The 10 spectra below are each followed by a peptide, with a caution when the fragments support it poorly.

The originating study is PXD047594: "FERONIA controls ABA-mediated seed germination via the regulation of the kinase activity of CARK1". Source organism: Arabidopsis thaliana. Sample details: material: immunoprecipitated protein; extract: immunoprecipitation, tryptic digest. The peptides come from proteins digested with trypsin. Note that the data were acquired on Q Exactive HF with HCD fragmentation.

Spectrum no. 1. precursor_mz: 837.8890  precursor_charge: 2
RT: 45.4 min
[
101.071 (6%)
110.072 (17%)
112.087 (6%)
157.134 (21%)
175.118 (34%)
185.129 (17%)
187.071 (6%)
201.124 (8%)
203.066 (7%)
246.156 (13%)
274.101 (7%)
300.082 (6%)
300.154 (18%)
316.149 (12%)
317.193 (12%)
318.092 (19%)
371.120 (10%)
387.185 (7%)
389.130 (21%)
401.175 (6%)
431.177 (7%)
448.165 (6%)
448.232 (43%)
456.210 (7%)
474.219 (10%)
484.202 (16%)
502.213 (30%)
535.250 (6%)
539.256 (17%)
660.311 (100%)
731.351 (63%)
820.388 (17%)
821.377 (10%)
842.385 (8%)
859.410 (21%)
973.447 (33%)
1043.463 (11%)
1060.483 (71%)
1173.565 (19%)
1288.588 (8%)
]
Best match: IADSDLSNQAPDMAAR
Certainty: 0.75
Close rivals: none of these, 0.25
Interpreted peaks:
175.12: y1
246.16: y2
317.19: y3
448.23: y4
660.31: y6
731.35: y7
859.41: y8
973.45: y9
1060.48: y10
1173.57: y11
1288.59: y12
185.13: b2
300.15: b3
387.19: b4
502.21: b5
842.39: y8-NH3
1043.46: y10-NH3
484.20: b5-H2O
157.13: a2
474.22: a5
187.07: int(AD)
201.12: int(LS)
203.07: int(DS)
274.10: int(ADS)
300.08: int(DSD-H2O)
316.15: int(SDL)
318.09: int(DSD)
389.13: int(ADSD)
401.18: int(SNQA)
431.18: int(DSDL)
101.07: Q immonium
112.09: R-NH3 immonium

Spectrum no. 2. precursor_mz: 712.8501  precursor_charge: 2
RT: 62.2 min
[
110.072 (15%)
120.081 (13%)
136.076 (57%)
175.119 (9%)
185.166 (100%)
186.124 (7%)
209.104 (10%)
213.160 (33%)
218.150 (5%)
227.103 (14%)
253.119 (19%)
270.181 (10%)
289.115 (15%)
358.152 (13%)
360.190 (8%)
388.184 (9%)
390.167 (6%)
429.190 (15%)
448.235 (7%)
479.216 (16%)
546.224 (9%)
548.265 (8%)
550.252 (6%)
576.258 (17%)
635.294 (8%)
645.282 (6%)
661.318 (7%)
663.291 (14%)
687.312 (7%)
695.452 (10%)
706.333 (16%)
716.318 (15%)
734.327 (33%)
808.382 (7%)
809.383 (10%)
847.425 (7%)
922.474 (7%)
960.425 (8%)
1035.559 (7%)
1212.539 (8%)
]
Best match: VLGTFGYHAPEYA
Certainty: 0.99
PTMs: none
Elemental formula: C68H93N15O19
Calculated monoisotopic mass: 1423.6772 Da
Error: +5.9 ppm
Cleavages seen: 6 of 12
Termini: one end was not made by the enzyme
Interpreted peaks:
253.12: y2
479.22: y4
550.25: y5
687.31: y6
1212.54: y11
213.16: b2
270.18: b3
185.17: a2
209.10: int(HA)
227.10: int(PE)
358.15: int(GYH)
390.17: int(PEY)
429.19: int(GYHA)
110.07: H immonium
120.08: F immonium
136.08: Y immonium

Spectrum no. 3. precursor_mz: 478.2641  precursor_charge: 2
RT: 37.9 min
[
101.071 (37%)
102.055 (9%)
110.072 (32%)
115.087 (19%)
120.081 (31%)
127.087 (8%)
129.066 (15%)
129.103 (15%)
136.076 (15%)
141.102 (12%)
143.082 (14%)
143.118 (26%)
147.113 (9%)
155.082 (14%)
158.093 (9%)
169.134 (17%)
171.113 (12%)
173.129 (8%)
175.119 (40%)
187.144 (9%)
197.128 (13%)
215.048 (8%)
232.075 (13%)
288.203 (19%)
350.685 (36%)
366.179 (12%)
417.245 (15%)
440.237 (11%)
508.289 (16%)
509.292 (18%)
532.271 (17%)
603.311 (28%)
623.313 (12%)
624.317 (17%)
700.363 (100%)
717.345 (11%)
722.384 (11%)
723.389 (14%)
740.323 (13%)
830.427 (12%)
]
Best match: AAIPADELR
Certainty: 0.99
PTMs: none
Elemental formula: C41H70N12O14
Calculated monoisotopic mass: 954.5134 Da
Error: +0.2 ppm
Cleavages seen: 7 of 8
Termini: one end was not made by the enzyme
Interpreted peaks:
175.12: y1
288.20: y2
417.25: y3
532.27: y4
603.31: y5
700.36: y6
350.69: y6²⁺
143.08: b2
158.09: y1-NH3
115.09: a2
102.06: E immonium

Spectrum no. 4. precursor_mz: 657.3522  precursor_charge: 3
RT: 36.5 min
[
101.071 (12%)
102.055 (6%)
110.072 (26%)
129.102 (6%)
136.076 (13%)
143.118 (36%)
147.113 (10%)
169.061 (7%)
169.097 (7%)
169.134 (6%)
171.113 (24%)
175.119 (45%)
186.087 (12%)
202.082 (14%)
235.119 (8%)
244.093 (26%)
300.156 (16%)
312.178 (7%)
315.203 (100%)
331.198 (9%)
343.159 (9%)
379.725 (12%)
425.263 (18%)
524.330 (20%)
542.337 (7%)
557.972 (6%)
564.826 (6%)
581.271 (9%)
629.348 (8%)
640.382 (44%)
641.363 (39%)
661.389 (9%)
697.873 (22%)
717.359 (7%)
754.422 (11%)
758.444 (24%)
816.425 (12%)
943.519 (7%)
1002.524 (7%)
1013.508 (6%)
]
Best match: GLEYLHEK(cam)ANPHVIHR
Certainty: 0.85
Close rivals: none of these, 0.15
PTMs: carbamidomethylation on K8
Elemental formula: C88H136N28O24
Calculated monoisotopic mass: 1969.0282 Da
Error: +3.3 ppm
Cleavages seen: 13 of 15
Interpreted peaks:
175.12: y1
312.18: y2
425.26: y3
524.33: y4
661.39: y5
331.20: y5²⁺
758.44: y6
379.73: y6²⁺
943.52: y8
564.83: y9²⁺
629.35: y10²⁺
697.87: y11²⁺
754.42: y12²⁺
171.11: b2
300.16: b3
143.12: a2
186.09: int(AN)
235.12: int(PH)
102.06: E immonium
110.07: H immonium
136.08: Y immonium

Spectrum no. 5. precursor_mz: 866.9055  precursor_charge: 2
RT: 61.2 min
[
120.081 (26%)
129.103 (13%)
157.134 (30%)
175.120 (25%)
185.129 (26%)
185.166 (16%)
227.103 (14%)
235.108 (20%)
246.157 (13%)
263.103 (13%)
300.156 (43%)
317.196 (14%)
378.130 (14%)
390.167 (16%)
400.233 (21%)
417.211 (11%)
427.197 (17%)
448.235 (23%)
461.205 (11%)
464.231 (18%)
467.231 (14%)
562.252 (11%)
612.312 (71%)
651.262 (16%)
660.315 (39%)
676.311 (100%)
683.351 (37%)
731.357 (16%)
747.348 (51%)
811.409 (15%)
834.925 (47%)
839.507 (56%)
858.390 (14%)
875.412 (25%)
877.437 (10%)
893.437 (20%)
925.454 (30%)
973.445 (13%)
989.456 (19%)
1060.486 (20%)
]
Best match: IADFN(-nh3)LSNQSPDMAAR
Certainty: 0.65
Close rivals: none of these, 0.35
Interpreted peaks:
175.12: y1
246.16: y2
317.20: y3
448.24: y4
660.32: y6
747.35: y7
875.41: y8
989.46: y9
185.13: b2
300.16: b3
157.13: a2
427.20: int(NQSP)
120.08: F immonium

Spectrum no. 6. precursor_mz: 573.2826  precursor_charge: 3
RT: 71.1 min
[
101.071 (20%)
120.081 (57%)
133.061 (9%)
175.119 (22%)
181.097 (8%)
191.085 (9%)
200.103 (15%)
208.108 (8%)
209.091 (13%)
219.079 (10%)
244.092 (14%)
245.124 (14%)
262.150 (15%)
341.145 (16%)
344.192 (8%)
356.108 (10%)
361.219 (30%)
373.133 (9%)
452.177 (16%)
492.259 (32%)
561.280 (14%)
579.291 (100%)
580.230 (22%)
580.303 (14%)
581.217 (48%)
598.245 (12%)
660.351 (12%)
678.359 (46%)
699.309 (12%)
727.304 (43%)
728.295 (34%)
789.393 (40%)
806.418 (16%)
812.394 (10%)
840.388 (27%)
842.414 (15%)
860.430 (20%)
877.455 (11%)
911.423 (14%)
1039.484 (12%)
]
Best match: QPNEEFLAQ(-nh3)VSMVSR
Certainty: 0.75
Close rivals: none of these, 0.25
Interpreted peaks:
175.12: y1
262.15: y2
361.22: y3
492.26: y4
579.29: y5
678.36: y6
789.39: y7
860.43: y8
598.25: b5
245.12: y2-NH3
344.19: y3-NH3
561.28: y5-H2O
660.35: y6-H2O
842.41: y8-H2O
208.11: b2-H2O
209.09: b2-NH3
452.18: b4-NH3
580.23: b5-H2O
581.22: b5-NH3
727.30: b6-H2O
840.39: b7-H2O
911.42: b8-H2O
101.07: a1
191.09: int(SM-CO)
219.08: int(SM)
244.09: int(NE)
341.15: int(PNE)
373.13: int(NEE)
120.08: F immonium

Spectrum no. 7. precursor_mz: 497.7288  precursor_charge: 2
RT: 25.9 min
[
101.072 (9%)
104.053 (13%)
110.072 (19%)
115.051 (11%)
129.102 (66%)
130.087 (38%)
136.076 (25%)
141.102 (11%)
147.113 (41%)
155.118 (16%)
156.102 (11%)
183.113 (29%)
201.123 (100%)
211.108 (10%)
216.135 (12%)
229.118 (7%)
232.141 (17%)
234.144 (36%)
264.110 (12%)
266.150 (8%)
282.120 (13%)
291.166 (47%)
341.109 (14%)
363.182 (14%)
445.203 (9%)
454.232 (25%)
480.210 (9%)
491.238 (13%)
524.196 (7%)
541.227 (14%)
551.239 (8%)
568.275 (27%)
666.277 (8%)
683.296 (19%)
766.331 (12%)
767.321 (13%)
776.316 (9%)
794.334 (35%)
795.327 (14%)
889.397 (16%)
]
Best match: DIT(-h2o)DNYGSK
Certainty: 0.80
Close rivals: D(-h2o)ITDNYGSK, 0.05
These differ only in where the modification sits.
Interpreted peaks, taking the likeliest candidate:
147.11: y1
234.14: y2
291.17: y3
454.23: y4
568.28: y5
683.30: y6
766.33: y7
229.12: b2
541.23: b5
129.10: y1-H2O
130.09: y1-NH3
216.14: y2-H2O
551.24: y5-NH3
666.28: y6-NH3
211.11: b2-H2O
524.20: b5-NH3
201.12: a2
136.08: Y immonium

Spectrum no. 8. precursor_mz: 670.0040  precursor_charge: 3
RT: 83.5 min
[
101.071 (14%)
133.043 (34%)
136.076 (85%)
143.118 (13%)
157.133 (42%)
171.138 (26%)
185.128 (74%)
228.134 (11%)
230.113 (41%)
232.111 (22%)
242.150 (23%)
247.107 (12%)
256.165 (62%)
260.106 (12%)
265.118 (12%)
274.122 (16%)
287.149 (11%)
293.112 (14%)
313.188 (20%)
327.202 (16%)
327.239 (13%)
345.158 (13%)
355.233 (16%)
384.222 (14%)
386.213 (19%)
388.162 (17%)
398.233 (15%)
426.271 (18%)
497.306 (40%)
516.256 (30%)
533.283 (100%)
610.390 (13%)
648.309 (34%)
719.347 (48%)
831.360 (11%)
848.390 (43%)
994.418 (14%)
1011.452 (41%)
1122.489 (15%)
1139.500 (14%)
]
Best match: LAAVAALC(cam)VQYEADFRPN
Certainty: 0.99
PTMs: carbamidomethylation on C8
Elemental formula: C89H138N24O27S
Calculated monoisotopic mass: 2006.9884 Da
Error: +0.9 ppm
Cleavages seen: 14 of 17
Termini: one end was not made by the enzyme
Interpreted peaks:
230.11: y2
386.21: y3
533.28: y4
648.31: y5
719.35: y6
848.39: y7
1011.45: y8
1139.50: y9
185.13: b2
256.17: b3
355.23: b4
426.27: b5
497.31: b6
610.39: b7
516.26: y4-NH3
831.36: y7-NH3
994.42: y8-NH3
1122.49: y9-NH3
157.13: a2
327.24: a4
228.13: int(VQ)
232.11: int(C(cam)V-CO)
242.15: int(AAV)
260.11: int(C(cam)V)
265.12: int(YE-CO)
274.12: int(LC(cam))
293.11: int(YE)
313.19: int(AAVA)
345.16: int(ALC(cam))
388.16: int(C(cam)VQ)
101.07: Q immonium
133.04: C(cam) immonium
136.08: Y immonium

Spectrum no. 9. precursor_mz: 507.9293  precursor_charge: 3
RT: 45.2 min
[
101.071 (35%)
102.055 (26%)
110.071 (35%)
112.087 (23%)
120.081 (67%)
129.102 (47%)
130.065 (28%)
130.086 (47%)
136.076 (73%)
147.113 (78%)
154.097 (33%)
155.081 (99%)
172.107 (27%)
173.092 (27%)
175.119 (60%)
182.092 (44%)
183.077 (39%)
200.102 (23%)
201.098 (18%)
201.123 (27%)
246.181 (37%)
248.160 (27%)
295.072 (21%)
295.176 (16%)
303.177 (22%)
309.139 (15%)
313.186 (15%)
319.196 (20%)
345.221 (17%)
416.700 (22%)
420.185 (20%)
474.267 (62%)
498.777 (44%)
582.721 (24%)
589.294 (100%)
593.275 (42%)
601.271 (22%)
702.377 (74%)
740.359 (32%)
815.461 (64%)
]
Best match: EADFRPNM(ox)SIVVK
Certainty: 0.60
Close rivals: none of these, 0.40
Interpreted peaks:
147.11: y1
246.18: y2
129.10: y1-H2O
130.09: y1-NH3
183.08: b2-H2O
601.27: b5-H2O
102.06: a1
173.09: a2
112.09: R-NH3 immonium
120.08: F immonium

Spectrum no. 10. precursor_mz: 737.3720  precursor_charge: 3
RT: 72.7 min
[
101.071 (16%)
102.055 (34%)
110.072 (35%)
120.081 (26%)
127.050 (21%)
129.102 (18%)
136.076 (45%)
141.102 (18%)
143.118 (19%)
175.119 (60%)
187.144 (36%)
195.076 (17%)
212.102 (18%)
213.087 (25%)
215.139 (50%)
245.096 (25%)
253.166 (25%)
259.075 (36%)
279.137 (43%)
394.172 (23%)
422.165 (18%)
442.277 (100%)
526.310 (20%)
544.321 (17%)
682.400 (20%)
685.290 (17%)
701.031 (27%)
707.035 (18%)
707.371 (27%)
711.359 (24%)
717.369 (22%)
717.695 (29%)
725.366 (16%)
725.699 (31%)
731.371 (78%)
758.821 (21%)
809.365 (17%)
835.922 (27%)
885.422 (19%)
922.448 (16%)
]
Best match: unidentified